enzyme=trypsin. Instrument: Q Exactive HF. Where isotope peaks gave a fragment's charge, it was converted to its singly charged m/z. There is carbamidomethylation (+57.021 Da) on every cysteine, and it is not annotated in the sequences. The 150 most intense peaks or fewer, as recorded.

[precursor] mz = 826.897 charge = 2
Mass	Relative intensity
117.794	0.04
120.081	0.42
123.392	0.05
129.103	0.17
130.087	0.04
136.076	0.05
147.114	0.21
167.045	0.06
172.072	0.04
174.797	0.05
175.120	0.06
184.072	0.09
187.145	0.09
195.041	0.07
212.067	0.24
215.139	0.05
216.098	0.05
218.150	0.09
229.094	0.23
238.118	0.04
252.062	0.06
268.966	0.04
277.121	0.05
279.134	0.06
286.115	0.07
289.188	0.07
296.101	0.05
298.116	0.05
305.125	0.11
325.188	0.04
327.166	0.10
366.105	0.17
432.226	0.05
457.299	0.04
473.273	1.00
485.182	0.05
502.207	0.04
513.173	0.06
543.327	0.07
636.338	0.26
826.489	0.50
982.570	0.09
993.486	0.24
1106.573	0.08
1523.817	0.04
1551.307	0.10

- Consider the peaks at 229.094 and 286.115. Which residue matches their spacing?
  Gap 57.021: glycine (G), residue mass 57.021.

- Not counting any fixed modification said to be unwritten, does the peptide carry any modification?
  No.

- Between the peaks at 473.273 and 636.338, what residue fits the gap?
  The observed gap, 163.065, agrees with the residue mass of tyrosine (Y), 163.063.

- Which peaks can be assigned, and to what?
  147.114  y1 +K
218.150  y2 +A
289.188  y3 +A
473.273  y5 +PS
636.338  y6 +Y
993.486  y9 +DEI
1106.573  y10 +L
229.094  b2 +NN
286.115  b3 +G
129.103  y1-H2O
130.087  y1-NH3
212.067  b2-NH3
172.072  internal NG
327.166  internal PSAA
120.081  Imm-F
136.076  Imm-Y

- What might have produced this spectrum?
  NNGGGFLDEIYPSAAK
Reliability: very strong, 99%

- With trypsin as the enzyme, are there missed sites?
  None.

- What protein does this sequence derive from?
  Formamidase (SMACR_03522, A0A8S9A2L7), residues 115 to 130.